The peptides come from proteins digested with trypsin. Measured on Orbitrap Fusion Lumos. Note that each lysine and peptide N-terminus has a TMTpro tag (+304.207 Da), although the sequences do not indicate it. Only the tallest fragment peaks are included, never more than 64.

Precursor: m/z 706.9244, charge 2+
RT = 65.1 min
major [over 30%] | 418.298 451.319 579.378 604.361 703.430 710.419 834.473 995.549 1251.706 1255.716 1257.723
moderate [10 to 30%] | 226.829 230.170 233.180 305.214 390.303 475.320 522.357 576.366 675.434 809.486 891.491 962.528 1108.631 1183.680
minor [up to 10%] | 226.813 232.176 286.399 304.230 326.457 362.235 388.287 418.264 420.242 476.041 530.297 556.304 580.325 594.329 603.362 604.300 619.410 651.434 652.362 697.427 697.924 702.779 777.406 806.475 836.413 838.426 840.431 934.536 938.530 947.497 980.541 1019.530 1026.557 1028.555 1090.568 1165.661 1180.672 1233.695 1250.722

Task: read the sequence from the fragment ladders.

For the precursor at m/z 706.9244 in charge state 2+, the neutral mass is 1411.834 Da.

y series | from C-terminus | start H2O + H+ (19.018):
y1 451.319: +432.301 = K(+304.21)
y2 522.357: +71.038 = A
y3 579.378: +57.021 = G
y4 710.419: +131.041 = M
y5 809.486: +99.067 = V
y6 938.530: +129.044 = E
y7 995.549: +57.019 = G
Remainder from the last y ion to MH+: 417.29 = L/I with the terminal +304.21

b ions read from the N-terminal end; the starting point is a proton (1.007):
b1 418.298: +417.291 = L/I with the terminal +304.21
b2 475.320: +57.022 = G
b3 604.361: +129.041 = E
b4 703.430: +99.069 = V
b5 834.473: +131.043 = M
b6 891.491: +57.018 = G
b7 962.528: +71.037 = A
MH+ less water exceeds the last b ion by 432.30, corresponding to K(+304.21)

Matched peptide: LGEVMGAK. Calculated mass: 1411.835 Da. The masses do not tell L from I, so that choice is not read from the ladders.

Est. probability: 99%
Peak assignments: 305.214 intact tag | 390.303 a1 | 418.298 b1 | 451.319 y1 | 475.320 b2 | 522.357 y2 | 576.366 a3 | 579.378 y3 | 604.361 b3 | 675.434 a4 | 697.924 parent-H2O++ | 703.430 b4 | 710.419 y4 | 806.475 a5 | 809.486 y5 | 834.473 b5 | 891.491 b6 | 934.536 a7 | 938.530 y6 | 962.528 b7 | 995.549 y7